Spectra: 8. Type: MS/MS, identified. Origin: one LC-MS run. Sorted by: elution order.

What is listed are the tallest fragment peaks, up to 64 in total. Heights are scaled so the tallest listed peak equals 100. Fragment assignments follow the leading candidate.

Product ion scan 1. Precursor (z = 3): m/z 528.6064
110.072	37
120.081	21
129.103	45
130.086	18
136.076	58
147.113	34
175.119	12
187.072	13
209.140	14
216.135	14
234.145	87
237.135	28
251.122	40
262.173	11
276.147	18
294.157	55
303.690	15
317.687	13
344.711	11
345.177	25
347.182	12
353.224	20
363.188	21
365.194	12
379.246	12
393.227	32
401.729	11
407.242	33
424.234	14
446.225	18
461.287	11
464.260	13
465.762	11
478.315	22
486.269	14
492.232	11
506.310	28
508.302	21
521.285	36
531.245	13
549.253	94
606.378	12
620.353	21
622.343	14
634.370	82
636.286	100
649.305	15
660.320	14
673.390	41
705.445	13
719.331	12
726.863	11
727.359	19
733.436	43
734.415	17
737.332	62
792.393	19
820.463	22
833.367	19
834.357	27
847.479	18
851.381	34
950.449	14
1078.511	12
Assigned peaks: 147.113 is y1, 234.145 is y2, 363.188 is y3, 492.232 is y4, 549.253 is y5, 636.286 is y6, 737.332 is y7, 851.381 is y8, 950.449 is y9, 1078.511 is y10, 407.242 is b4, 506.310 is b5, 634.370 is b6, 317.687 is b6^2, 733.436 is b7, 847.479 is b8, 129.103 is y1-H2O, 130.086 is y1-NH3, 216.135 is y2-H2O, 345.177 is y3-H2O, 531.245 is y5-H2O, 833.367 is y8-H2O, 834.357 is y8-NH3, 649.305 is y12-NH3^2, 726.863 is y14-H2O^2, 727.359 is y14-NH3^2, 465.762 is b9-H2O^2, 379.246 is a4, 478.315 is a5, 606.378 is a6, 705.445 is a7, 187.072 is internal GE, 209.140 is internal VH-CO, 237.135 is internal VH, 294.157 is internal GVH, 365.194 is internal HVQ, 393.227 is internal GVHV, 464.260 is internal VHVQ, 110.072 is imm. H
Candidates, best first:
* IGVHVQVNTSGEESK (0.99)
PTMs: none; Formula: C66H110N20O25; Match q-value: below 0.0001

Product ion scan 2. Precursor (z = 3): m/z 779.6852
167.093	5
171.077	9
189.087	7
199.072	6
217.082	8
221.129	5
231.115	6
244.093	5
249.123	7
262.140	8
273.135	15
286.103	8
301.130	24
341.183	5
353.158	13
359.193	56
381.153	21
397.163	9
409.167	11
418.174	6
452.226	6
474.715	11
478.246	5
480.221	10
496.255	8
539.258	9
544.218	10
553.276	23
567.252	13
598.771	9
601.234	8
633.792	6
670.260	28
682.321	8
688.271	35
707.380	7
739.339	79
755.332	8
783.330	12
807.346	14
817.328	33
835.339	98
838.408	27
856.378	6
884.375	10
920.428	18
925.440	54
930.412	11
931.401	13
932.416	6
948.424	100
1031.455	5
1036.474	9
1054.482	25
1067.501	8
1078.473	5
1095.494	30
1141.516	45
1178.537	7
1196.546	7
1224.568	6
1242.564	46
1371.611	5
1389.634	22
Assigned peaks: 262.140 is y2, 359.193 is y3, 496.255 is y4, 553.276 is y5, 682.321 is y6, 739.339 is y7, 838.408 is y8, 925.440 is y9, 1054.482 is y10, 1141.516 is y11, 1242.564 is y12, 1389.634 is y13, 301.130 is b2, 544.218 is b4, 601.234 is b5, 688.271 is b6, 835.339 is b7, 418.174 is b7^2, 948.424 is b8, 474.715 is b8^2, 1095.494 is b9, 1196.546 is b10, 598.771 is b10^2, 341.183 is y3-H2O, 478.246 is y4-H2O, 1036.474 is y10-H2O, 1371.611 is y13-H2O, 397.163 is b3-H2O, 670.260 is b6-H2O, 817.328 is b7-H2O, 409.167 is b7-H2O^2, 930.412 is b8-H2O, 931.401 is b8-NH3, 1078.473 is b9-NH3, 1178.537 is b10-H2O, 884.375 is b16-NH3^2, 273.135 is a2, 807.346 is a7, 920.428 is a8, 1067.501 is a9, 171.077 is internal TS-H2O, 189.087 is internal TS, 199.072 is internal SE-H2O, 217.082 is internal SE, 221.129 is internal FT-CO, 231.115 is internal FT-H2O, 244.093 is internal NE, 249.123 is internal FT, 381.153 is internal GEGH
Candidates, best first:
* HYNEGSFLFTSESVGEGHPDK (0.99)
PTMs: none; Formula: C103H145N27O36; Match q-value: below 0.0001

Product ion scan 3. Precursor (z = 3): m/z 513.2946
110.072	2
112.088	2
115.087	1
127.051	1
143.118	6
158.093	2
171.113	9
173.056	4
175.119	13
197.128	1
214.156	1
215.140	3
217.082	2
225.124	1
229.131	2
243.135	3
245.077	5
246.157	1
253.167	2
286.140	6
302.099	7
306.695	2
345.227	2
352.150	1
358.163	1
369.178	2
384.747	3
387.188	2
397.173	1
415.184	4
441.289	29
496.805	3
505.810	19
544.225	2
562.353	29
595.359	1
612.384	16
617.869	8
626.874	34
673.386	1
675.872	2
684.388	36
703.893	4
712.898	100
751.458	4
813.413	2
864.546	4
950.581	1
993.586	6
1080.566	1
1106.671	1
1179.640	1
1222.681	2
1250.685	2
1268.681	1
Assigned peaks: 175.119 is y1, 246.157 is y2, 345.227 is y3, 612.384 is y6, 306.695 is y6^2, 384.747 is y7^2, 441.289 is y8^2, 505.810 is y9^2, 562.353 is y10^2, 626.874 is y11^2, 684.388 is y12^2, 712.898 is y13^2, 171.113 is b2, 286.140 is b3, 415.184 is b4, 1080.566 is b10, 158.093 is y1-NH3, 229.131 is y2-NH3, 595.359 is y6-NH3, 751.458 is y7-NH3, 864.546 is y8-NH3, 993.586 is y9-NH3, 496.805 is y9-H2O^2, 1106.671 is y10-NH3, 617.869 is y11-H2O^2, 675.872 is y12-NH3^2, 703.893 is y13-H2O^2, 397.173 is b4-H2O, 143.118 is a2, 387.188 is a4, 173.056 is internal GD, 215.140 is internal EI-CO, 217.082 is internal DE-CO, 225.124 is internal EI-H2O, 243.135 is internal EI, 245.077 is internal DE, 302.099 is internal GDE, 358.163 is internal DEI, 112.088 is imm. R-NH3
Candidates, best first:
* LGDEIEIRPGIVAR (0.99)
PTMs: none; Formula: C67H116N20O21; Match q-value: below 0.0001

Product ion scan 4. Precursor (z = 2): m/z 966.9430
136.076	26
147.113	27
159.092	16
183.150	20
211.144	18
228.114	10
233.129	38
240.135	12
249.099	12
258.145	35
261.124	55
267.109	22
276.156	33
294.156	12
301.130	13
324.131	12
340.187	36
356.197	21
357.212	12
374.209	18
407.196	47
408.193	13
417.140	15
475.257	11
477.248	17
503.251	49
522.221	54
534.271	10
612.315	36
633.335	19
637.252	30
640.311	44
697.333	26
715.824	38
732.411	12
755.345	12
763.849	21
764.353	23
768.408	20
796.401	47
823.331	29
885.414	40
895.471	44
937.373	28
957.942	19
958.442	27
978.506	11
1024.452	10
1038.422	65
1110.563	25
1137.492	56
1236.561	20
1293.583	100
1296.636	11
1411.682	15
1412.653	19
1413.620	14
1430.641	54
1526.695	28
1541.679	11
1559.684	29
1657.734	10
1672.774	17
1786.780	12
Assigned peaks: 147.113 is y1, 276.156 is y2, 407.196 is y3, 522.221 is y4, 637.252 is y5, 823.331 is y6, 937.373 is y7, 1038.422 is y8, 1137.492 is y9, 1236.561 is y10, 1293.583 is y11, 1430.641 is y12, 715.824 is y12^2, 1559.684 is y13, 1672.774 is y14, 885.414 is y15^2, 261.124 is b2, 374.209 is b3, 503.251 is b4, 640.311 is b5, 697.333 is b6, 796.401 is b7, 895.471 is b8, 1110.563 is b10, 1296.636 is b11, 1526.695 is b13, 763.849 is b13^2, 1657.734 is b14, 1786.780 is b15, 258.145 is y2-H2O, 1413.620 is y12-NH3, 1541.679 is y13-H2O, 356.197 is b3-H2O, 978.506 is b9-H2O, 755.345 is b13-NH3^2, 233.129 is a2, 475.257 is a4, 612.315 is a5, 768.408 is a7, 957.942 is parent-H2O^2, 958.442 is parent-NH3^2, 183.150 is internal PI-CO, 211.144 is internal PI, 249.099 is internal EH-H2O, 267.109 is internal EH, 294.156 is internal HGV, 301.130 is internal NW, 324.131 is internal EHG, 340.187 is internal PIE, 357.212 is internal GVVT, 417.140 is internal WDD, 477.248 is internal PIEH, 534.271 is internal PIEHG, 633.335 is internal PIEHGV, 136.076 is imm. Y, 159.092 is imm. W, 764.353 is b13^2+i
Candidates, best first:
* YPIEHGVVTNWDDMEK (0.99)
PTMs: none; Formula: C86H125N21O28S; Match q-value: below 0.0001

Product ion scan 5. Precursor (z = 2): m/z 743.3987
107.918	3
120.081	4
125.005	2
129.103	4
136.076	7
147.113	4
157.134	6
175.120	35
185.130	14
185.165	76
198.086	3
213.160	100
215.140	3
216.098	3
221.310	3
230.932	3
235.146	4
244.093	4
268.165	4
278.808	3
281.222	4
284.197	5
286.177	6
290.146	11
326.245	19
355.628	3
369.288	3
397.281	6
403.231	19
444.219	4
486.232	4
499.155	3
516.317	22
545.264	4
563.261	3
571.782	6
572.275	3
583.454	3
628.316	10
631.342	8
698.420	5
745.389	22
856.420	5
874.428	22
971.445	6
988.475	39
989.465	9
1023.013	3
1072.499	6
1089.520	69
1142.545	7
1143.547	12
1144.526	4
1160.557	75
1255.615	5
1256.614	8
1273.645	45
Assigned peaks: 175.120 is y1, 290.146 is y2, 403.231 is y3, 516.317 is y4, 631.342 is y5, 745.389 is y6, 874.428 is y7, 988.475 is y8, 1089.520 is y9, 545.264 is y9^2, 1160.557 is y10, 1273.645 is y11, 213.160 is b2, 326.245 is b3, 397.281 is b4, 856.420 is y7-H2O, 971.445 is y8-NH3, 1072.499 is y9-NH3, 1142.545 is y10-H2O, 571.782 is y10-H2O^2, 572.275 is y10-NH3^2, 1256.614 is y11-NH3, 628.316 is y11-H2O^2, 185.165 is a2, 369.288 is a4, 157.134 is internal IA-CO, 185.130 is internal IA, 198.086 is internal TN-H2O, 216.098 is internal TN, 244.093 is internal NE, 268.165 is internal IAT-H2O, 284.197 is internal VIA, 286.177 is internal IAT
Candidates, best first:
* LVIATNENDILDR (0.99)
PTMs: none; Formula: C63H108N18O23; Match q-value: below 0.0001

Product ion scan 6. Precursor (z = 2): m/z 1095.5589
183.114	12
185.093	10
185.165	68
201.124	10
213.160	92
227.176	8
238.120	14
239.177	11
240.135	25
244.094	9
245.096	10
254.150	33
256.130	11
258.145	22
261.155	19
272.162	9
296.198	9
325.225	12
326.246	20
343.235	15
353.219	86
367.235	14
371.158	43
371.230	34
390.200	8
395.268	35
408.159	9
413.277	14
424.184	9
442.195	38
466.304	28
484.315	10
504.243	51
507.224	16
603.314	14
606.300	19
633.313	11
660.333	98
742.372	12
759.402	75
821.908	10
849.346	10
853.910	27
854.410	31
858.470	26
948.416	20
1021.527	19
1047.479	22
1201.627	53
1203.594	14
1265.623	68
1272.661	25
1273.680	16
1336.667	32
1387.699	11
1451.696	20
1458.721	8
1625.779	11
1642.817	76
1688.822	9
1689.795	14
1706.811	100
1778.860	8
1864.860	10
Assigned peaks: 261.155 is y2, 390.200 is y3, 504.243 is y4, 603.314 is y5, 660.333 is y6, 759.402 is y7, 858.470 is y8, 1021.527 is y9, 1265.623 is y11, 633.313 is y11^2, 1336.667 is y12, 1451.696 is y13, 1706.811 is y16, 853.910 is y16^2, 213.160 is b2, 326.246 is b3, 413.277 is b4, 484.315 is b5, 742.372 is y7-NH3, 1201.627 is y11-CH4SO, 1272.661 is y12-CH4SO, 1387.699 is y13-CH4SO, 1458.721 is y14-CH4SO, 1642.817 is y16-CH4SO, 1689.795 is y16-NH3, 821.908 is y16-CH4SO^2, 395.268 is b4-H2O, 466.304 is b5-H2O, 185.165 is a2, 183.114 is internal IS-H2O, 185.093 is internal PS, 201.124 is internal IS, 227.176 is internal II, 238.120 is internal SAP-H2O, 244.094 is internal NE, 245.096 is internal PM(ox), 254.150 is internal ISA-H2O, 256.130 is internal SAP, 272.162 is internal ISA, 371.158 is internal PSAD, 408.159 is internal PM(ox)Y, 442.195 is internal PSADA, 606.300 is internal PM(ox)YVV, 854.410 is y16^2+i
Candidates, best first:
* VIISAPSADAPM(ox)YVVGVNENK (0.99)
PTMs: oxidation on M12; Formula: C96H156N24O32S; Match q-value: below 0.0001

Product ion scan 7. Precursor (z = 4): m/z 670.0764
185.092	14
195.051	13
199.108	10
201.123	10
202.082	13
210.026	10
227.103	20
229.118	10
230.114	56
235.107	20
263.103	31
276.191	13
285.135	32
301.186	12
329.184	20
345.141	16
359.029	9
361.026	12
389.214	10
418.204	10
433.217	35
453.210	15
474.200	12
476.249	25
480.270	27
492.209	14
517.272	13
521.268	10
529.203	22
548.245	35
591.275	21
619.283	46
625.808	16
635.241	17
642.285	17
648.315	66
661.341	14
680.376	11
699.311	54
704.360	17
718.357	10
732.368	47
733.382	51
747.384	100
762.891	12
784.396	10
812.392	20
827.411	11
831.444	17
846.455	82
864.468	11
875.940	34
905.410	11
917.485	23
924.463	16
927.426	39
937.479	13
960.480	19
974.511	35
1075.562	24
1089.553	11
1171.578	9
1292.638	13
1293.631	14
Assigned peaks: 389.214 is y4, 476.249 is y5, 733.382 is y8, 846.455 is y9, 1089.553 is y11, 762.891 is y15^2, 827.411 is y16^2, 875.940 is y17^2, 285.135 is b2, 529.203 is b4, 642.285 is b5, 699.311 is b6, 812.392 is b7, 927.426 is b8, 230.114 is y5-NH3^2, 784.396 is a7, 202.082 is internal SGG
Candidates, best first:
* HFEDLGLDPEIANHNEIGSLSGGQK (0.99)
PTMs: none; Formula: C115H177N33O41; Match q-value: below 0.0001

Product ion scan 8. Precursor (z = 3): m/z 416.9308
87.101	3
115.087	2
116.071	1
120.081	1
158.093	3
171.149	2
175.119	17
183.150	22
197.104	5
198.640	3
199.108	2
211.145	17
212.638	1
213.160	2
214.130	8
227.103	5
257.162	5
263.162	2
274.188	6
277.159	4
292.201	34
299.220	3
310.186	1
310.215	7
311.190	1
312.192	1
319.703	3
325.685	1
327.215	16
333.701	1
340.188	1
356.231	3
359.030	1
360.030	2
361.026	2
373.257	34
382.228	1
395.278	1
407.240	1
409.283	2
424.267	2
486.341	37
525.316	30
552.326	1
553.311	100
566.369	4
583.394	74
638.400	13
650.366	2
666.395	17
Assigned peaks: 175.119 is y1, 274.188 is y2, 373.257 is y3, 486.341 is y4, 583.394 is y5, 292.201 is y5^2, 214.130 is b2, 327.215 is b3, 424.267 is b4, 212.638 is b4^2, 553.311 is b5, 277.159 is b5^2, 666.395 is b6, 333.701 is b6^2, 382.228 is b7^2, 158.093 is y1-NH3, 257.162 is y2-NH3, 356.231 is y3-NH3, 566.369 is y5-NH3, 197.104 is b2-NH3, 310.186 is b3-NH3, 407.240 is b4-NH3, 299.220 is a3, 525.316 is a5, 638.400 is a6, 183.150 is internal LP-CO, 199.108 is internal PE-CO, 211.145 is internal LP, 213.160 is internal LV, 227.103 is internal PE, 310.215 is internal PLV, 340.188 is internal LPE, 409.283 is internal PLVV
Candidates, best first:
* GRLPEIPLVVR (0.99)
PTMs: none; Formula: C57H101N17O14; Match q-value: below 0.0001

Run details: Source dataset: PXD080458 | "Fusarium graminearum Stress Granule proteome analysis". The sample analysed here came from Fusarium graminearum. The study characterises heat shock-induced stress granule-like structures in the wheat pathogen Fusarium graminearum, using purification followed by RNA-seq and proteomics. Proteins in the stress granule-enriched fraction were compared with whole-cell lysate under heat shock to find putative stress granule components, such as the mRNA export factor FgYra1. Recorded for this sample: extract: stress granule-enriched fraction. The digesting enzyme was trypsin. Instrument | Q Exactive.